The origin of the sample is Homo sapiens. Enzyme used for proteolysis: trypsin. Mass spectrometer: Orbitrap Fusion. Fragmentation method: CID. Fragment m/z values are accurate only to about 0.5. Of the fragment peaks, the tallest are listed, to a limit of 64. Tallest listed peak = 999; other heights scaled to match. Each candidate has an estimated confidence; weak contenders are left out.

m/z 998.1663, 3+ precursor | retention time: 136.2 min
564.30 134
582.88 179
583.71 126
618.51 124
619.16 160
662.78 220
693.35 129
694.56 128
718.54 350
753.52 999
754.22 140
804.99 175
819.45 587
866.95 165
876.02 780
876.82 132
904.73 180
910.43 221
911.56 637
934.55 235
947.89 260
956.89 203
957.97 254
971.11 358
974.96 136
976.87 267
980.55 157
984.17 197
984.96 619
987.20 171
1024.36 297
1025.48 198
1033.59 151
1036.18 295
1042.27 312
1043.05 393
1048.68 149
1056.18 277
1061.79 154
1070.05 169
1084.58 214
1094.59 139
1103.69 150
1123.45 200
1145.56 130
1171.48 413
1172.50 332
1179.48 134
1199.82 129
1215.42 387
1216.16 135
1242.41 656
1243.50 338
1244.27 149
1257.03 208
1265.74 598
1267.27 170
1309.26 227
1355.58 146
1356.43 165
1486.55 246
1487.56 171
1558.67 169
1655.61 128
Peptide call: [TMT6plex]-DQLEAHIQAAQ[Deamidated]AMLAM[Oxidation]DTDETSK[TMT6plex]
P(correct): 0.60
Other possibilities: [TMT6plex]-DQLEAHIQ[Deamidated]AAQAMLAM[Oxidation]DTDETSK[TMT6plex], probability 0.15; [TMT6plex]-DQ[Deamidated]LEAHIQAAQAMLAM[Oxidation]DTDETSK[TMT6plex], probability 0.10; something else, probability 0.15
Organism: Homo sapiens; Observed mass: 2991.477 Da
Assignments for the first candidate: y3 +TSK[TMT6plex] at 564.30, y4 +E at 693.35, y7 +DTD at 1024.36, y8 +M[Oxidation] at 1171.48, y9 +A at 1242.41, y10 +L at 1355.58, y11 +M at 1486.55, b8^2+ at 582.88, b11^2+ +AAQ[Deamidated] at 718.54, b12^2+ +A at 753.52, b13^2+ +M at 819.45, b14^2+ +L at 876.02, b15^2+ +A at 911.56, b16^2+ +M[Oxidation] at 984.96, b17^2+ +D at 1042.27, b20^2+ +TDE at 1215.42, b21^2+ +T at 1265.74, b22^2+ +S at 1309.26, b14-H2O^2+ at 866.95, b17-H2O^2+ at 1033.59, y7 iso1 at 1025.48, y8 iso1 at 1172.50, y9 iso1 at 1243.50, y11 iso1 at 1487.56